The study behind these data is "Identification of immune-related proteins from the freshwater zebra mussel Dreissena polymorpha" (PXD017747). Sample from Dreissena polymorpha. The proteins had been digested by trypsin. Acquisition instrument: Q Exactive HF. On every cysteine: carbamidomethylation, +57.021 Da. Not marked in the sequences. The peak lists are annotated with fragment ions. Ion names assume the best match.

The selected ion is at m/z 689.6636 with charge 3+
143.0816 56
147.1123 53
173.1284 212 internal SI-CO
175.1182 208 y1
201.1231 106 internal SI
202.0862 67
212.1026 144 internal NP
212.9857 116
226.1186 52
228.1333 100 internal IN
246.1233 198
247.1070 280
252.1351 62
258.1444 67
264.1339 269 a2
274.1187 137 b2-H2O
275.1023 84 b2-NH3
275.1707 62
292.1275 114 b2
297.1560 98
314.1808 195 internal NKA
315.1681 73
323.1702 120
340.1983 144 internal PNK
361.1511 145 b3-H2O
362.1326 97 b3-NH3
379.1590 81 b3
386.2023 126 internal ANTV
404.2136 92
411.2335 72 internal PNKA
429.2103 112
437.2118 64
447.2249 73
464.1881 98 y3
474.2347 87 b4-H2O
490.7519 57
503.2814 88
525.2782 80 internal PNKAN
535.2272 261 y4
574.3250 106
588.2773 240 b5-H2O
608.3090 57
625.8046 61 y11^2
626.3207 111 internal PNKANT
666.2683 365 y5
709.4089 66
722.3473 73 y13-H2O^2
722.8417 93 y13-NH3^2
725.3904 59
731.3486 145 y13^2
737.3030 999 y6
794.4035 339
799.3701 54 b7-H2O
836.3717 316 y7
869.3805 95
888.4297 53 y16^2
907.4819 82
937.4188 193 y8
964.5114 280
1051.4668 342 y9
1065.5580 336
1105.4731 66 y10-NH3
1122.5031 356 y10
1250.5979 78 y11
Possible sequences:
1. QYSINPNKANTVAMACER (very high, 99%)
Modifications: only the fixed ones | Molecular formula: C85H139N27O29S2 | Theoretical neutral mass: 2065.9673 Da | Mass error: +0.8 ppm | Matched intensity: 66% | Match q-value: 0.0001 | From protein: NTR domain-containing protein (DPMN_172131, A0A9D4E2J1) | Residues: 1558-1575 | Order not fixed by the main ion series: Q1-Y2, I4-N5, P6-N7, C16-E17